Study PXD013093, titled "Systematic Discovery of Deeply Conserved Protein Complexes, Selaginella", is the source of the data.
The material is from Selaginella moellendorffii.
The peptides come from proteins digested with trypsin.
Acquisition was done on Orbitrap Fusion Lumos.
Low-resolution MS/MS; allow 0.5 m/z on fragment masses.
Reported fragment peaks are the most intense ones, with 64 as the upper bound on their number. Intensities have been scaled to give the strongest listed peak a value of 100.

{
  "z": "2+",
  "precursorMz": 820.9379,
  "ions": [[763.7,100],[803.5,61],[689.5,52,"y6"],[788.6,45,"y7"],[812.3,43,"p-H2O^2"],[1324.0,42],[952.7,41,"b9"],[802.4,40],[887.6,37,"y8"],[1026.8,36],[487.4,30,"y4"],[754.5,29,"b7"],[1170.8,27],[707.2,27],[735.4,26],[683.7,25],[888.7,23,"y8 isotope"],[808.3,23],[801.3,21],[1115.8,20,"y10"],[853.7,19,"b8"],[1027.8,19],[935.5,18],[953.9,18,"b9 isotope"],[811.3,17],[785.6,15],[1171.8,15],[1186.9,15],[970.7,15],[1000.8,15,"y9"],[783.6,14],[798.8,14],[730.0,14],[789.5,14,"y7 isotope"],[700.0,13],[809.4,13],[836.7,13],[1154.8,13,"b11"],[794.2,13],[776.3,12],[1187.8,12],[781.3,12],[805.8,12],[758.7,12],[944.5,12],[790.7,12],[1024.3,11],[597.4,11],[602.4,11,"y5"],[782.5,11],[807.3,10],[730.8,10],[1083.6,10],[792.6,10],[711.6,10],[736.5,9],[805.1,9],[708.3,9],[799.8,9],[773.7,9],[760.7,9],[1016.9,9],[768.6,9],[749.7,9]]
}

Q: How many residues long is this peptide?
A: Peptide length = 15 residues.

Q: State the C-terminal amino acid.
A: Arginine, symbol R.

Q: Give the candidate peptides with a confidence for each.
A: IQNVADIVVSDPSQR
Certainty: 99%
Other candidates: nothing close

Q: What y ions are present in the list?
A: y4, y5, y6, y7, y8, y9 and y10.

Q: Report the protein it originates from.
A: ACT domain-containing protein (SELMODRAFT_267519, D8RKV2), residues 47 to 61.

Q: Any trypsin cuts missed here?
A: It has none.

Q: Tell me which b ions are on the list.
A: b7, b8, b9 and b11.